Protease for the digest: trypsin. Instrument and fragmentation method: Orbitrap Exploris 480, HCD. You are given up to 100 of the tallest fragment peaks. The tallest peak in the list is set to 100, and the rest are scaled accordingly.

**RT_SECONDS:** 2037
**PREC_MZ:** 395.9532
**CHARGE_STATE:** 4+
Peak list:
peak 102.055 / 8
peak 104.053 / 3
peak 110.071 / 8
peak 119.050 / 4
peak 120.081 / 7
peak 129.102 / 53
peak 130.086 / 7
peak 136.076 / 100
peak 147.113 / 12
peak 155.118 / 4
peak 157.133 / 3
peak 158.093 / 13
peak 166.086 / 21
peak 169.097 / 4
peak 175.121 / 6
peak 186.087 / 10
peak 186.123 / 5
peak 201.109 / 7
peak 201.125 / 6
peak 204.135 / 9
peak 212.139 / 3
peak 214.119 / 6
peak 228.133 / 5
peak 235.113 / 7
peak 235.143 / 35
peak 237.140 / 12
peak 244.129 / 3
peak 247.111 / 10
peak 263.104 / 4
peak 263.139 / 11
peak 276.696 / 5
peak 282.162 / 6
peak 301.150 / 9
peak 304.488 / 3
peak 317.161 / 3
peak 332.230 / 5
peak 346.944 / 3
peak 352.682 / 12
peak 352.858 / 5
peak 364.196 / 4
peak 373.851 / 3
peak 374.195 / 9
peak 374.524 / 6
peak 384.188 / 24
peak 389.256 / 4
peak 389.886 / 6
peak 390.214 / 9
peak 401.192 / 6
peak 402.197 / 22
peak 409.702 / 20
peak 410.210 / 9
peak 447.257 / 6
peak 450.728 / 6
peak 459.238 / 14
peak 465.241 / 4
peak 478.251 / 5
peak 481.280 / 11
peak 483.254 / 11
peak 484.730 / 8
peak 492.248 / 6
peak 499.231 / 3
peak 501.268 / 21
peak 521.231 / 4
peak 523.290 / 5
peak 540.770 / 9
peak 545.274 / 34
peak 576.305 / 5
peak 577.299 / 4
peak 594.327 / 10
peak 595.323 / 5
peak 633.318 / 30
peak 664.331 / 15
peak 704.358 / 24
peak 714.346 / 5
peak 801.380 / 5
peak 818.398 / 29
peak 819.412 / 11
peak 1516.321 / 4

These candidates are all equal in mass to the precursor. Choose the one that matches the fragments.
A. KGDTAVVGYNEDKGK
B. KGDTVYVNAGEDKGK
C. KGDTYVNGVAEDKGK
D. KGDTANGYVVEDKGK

The answer is B, KGDTVYVNAGEDKGK. How many b and y ions does each candidate match? 8 for A, 18 for B, 10 for C and 8 for D.

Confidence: 0.99
Labelled peaks:
147.113: y(1)
204.135: y(2)
332.230: y(3)
447.257: y(4)
576.305: y(5)
633.318: y(6)
317.161: y(6)++
704.358: y(7)
352.682: y(7)++
818.398: y(8)
409.702: y(8)++
459.238: y(9)++
540.770: y(10)++
186.123: b(2)
301.150: b(3)
402.197: b(4)
501.268: b(5)
664.331: b(6)
129.102: y(1)-H2O
130.086: y(1)-NH3
801.380: y(8)-NH3
401.192: y(8)-NH3++
450.728: y(9)-NH3++
169.097: b(2)-NH3
384.188: b(4)-H2O
483.254: b(5)-H2O
158.093: internal NA-CO
186.087: internal NA
201.125: internal TV
214.119: internal VN
235.143: internal VY-CO
244.129: internal DK
263.139: internal VY
102.055: imm(E)
136.076: imm(Y)